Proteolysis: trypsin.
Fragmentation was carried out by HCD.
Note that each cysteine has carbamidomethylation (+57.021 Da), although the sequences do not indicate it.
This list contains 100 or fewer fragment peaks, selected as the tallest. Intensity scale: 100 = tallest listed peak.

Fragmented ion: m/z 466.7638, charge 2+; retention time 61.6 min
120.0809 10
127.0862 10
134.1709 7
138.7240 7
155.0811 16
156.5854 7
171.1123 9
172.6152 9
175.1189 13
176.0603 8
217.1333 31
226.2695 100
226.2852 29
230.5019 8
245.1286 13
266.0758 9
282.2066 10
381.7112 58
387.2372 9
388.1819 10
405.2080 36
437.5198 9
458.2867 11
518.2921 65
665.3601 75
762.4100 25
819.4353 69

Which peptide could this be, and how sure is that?
1. IGPFITER (0.99)

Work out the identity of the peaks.
  665.3601 y5
  819.4353 y7
  518.2921 y4
  381.7112 y6++
  405.2080 y3
  217.1333 internal-PF-CO
  762.4100 y6
  155.0811 internal-GP
  175.1189 y1
  245.1286 internal-PF
  127.0862 internal-GP-CO
  120.0809 Imm-F
  388.1819 y3-NH3
  171.1123 b2

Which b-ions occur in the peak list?
b2.

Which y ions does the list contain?
y1, y3, y4, y5, y6 and y7.

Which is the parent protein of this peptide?
Chloroplast nucleosome assembly protein-like (cnapl, A2BCY1, Chlamydomonas reinhardtii), residues 168 to 175.